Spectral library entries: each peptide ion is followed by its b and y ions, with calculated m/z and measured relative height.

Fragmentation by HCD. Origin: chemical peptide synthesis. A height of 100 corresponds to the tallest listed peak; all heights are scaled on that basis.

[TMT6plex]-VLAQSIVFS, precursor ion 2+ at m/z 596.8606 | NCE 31
- 253.12[31] "y(2)"
- 329.24[4] "b(1)"
- 352.19[1] "y(3)"
- 442.32[8] "b(2)"
- 513.36[13] "b(3)"
- 641.42[25] "b(4)"
- 728.45[100] "b(5)"
- 841.53[85] "b(6)"
- 940.60[63] "b(7)"

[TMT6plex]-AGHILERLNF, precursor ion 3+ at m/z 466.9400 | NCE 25
- 120.08[10] "F immonium"
- 166.09[10] "y(1)"
- 248.15[48] "b(3)++"
- 280.13[2] "y(2)"
- 304.69[36] "b(4)++"
- 358.23[6] "b(2)"
- 361.23[9] "b(5)++"
- 396.22[2] "y(6)++"
- 425.75[2] "b(6)++"
- 452.77[7] "y(7)++"
- 495.29[100] "b(3)"
- 503.80[3] "b(7)++"
- 549.31[4] "y(4)"
- 560.35[5] "b(8)++"
- 608.37[6] "b(4)"
- 617.37[20] "b(9)++"
- 678.36[32] "y(5)"
- 791.44[70] "y(6)"
- 904.53[13] "y(7)"

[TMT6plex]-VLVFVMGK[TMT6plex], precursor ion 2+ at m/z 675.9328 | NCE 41
- 329.24[99] "b(1)"
- 376.28[44] "y(1)"
- 433.30[50] "y(2)"
- 442.32[100] "b(2)"
- 541.39[73] "b(3)"
- 564.34[54] "y(3)"
- 663.41[33] "y(4)"
- 688.46[62] "b(4)"
- 787.53[26] "b(5)"
- 810.47[42] "y(5)"
- 909.54[21] "y(6)"
- 1022.63[26] "y(7)"

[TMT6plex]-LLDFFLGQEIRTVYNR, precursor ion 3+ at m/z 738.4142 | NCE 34
- 175.12[57] "y(1)"
- 289.16[8] "y(2)"
- 343.25[46] "b(1)"
- 404.72[5] "y(6)++"
- 452.23[12] "y(3)"
- 456.34[22] "b(2)"
- 461.27[100] "y(7)++"
- 525.79[2] "y(8)++"
- 551.29[7] "y(4)"
- 571.37[83] "b(3)"
- 589.82[4] "y(9)++"
- 618.33[11] "y(10)++"
- 652.34[17] "y(5)"
- 674.87[5] "y(11)++"
- 718.43[46] "b(4)"
- 748.40[9] "y(12)++"
- 781.45[12] "b(11)++"
- 821.94[100] "y(13)++"
- 831.97[9] "b(12)++"
- 865.50[41] "b(5)"
- 879.45[20] "y(14)++"
- 881.51[13] "b(13)++"
- 935.99[39] "y(15)++"
- 978.59[12] "b(6)"
- 1020.06[30] "b(15)++"
- 1035.61[7] "b(7)"
- 1292.71[8] "b(9)"

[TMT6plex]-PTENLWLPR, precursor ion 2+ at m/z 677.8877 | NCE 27
- 175.12[44] "y(1)"
- 272.17[100] "y(2)"
- 385.26[23] "y(3)"
- 428.27[18] "b(2)"
- 557.31[53] "b(3)"
- 571.34[19] "y(4)"
- 671.36[32] "b(4)"
- 684.42[11] "y(5)"
- 784.44[74] "b(5)"
- 798.46[44] "y(6)"
- 927.50[11] "y(7)"
- 970.52[54] "b(6)"
- 1028.55[11] "y(8)"
- 1083.60[60] "b(7)"
- 1180.66[11] "b(8)"

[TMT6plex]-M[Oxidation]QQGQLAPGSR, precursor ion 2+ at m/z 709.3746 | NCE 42
- 175.12[66] "y(1)"
- 262.15[5] "y(2)"
- 319.17[5] "y(3)"
- 377.21[16] "b(1)"
- 416.23[100] "y(4)"
- 487.26[37] "y(5)"
- 505.26[5] "b(2)"
- 600.35[20] "y(6)"
- 633.32[5] "b(3)"
- 690.34[4] "b(4)"
- 728.40[10] "y(7)"
- 785.43[35] "y(8)"
- 818.40[12] "b(5)"
- 913.48[20] "y(9)"
- 931.49[4] "b(6)"
- 1002.52[3] "b(7)"
- 1041.54[27] "y(10)"

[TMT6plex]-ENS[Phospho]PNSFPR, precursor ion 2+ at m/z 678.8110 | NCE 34
- 175.12[13] "y(1)"
- 272.17[27] "y(2)"
- 359.21[24] "b(1)"
- 419.24[13] "y(3)"
- 473.26[11] "b(2)"
- 506.27[9] "y(4)"
- 620.32[3] "y(5)"
- 640.25[2] "b(3)"
- 717.37[100] "y(6)"
- 851.35[4] "b(5)"
- 938.38[1] "b(6)"
- 998.41[1] "y(8)"

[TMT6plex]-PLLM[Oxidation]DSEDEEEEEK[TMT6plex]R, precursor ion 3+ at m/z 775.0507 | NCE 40
- 175.12[54] "y(1)"
- 266.69[62] "y(2)++"
- 327.22[8] "b(1)"
- 331.21[20] "y(3)++"
- 395.73[25] "y(4)++"
- 440.31[100] "b(2)"
- 460.26[31] "y(5)++"
- 524.78[28] "y(6)++"
- 532.38[27] "y(2)"
- 553.39[70] "b(3)"
- 589.30[75] "y(7)++"
- 646.81[22] "y(8)++"
- 661.42[13] "y(3)"
- 700.43[8] "b(4)"
- 711.33[10] "y(9)++"
- 754.85[59] "y(10)++"
- 790.46[13] "y(4)"
- 812.36[15] "y(11)++"
- 815.45[8] "b(5)"
- 902.49[14] "b(6)"
- 919.50[14] "y(5)"
- 1031.53[10] "b(7)"
- 1048.55[12] "y(6)"
- 1075.02[2] "b(14)++"
- 1146.56[3] "b(8)"
- 1177.59[20] "y(7)"
- 1275.60[7] "b(9)"
- 1292.62[11] "y(8)"
- 1421.66[5] "y(9)"
- 1508.69[16] "y(10)"
- 1623.72[11] "y(11)"
- 1662.73[4] "b(12)"

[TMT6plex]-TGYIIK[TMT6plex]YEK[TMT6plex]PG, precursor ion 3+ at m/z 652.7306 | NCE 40
- 173.09[27] "y(2)"
- 331.22[53] "b(1)"
- 388.24[37] "b(2)"
- 530.35[50] "y(3)"
- 551.30[100] "b(3)"
- 567.87[38] "b(6)++"
- 590.36[16] "y(6)++"
- 646.90[15] "y(7)++"
- 649.40[16] "b(7)++"
- 659.39[26] "y(4)"
- 664.39[85] "b(4)"
- 703.44[13] "y(8)++"
- 713.92[47] "b(8)++"
- 777.47[50] "b(5)"
- 784.98[6] "y(9)++"
- 813.49[25] "y(10)++"
- 822.46[43] "y(5)"
- 1134.73[8] "b(6)"
- 1179.71[8] "y(6)"
- 1292.80[3] "y(7)"
- 1426.83[4] "b(8)"

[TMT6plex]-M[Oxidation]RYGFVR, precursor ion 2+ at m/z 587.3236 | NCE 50
- 175.12[100] "y(1)"
- 274.19[8] "y(2)"
- 377.20[2] "b(4)++"
- 399.22[3] "y(6)++"
- 421.26[5] "y(3)"
- 478.28[22] "y(4)"
- 641.34[19] "y(5)"
- 696.37[3] "b(3)"
- 797.44[5] "y(6)"

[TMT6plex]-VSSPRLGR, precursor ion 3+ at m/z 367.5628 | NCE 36
- 173.12[4] "y(3)++"
- 175.12[100] "y(1)"
- 232.14[30] "y(2)"
- 299.69[13] "y(5)++"
- 329.24[37] "b(1)"
- 343.21[9] "y(6)++"
- 345.22[44] "y(3)"
- 378.73[14] "b(5)++"
- 386.72[26] "y(7)++"
- 416.27[55] "b(2)"
- 463.78[6] "b(7)++"
- 503.30[44] "b(3)"
- 772.44[10] "y(7)"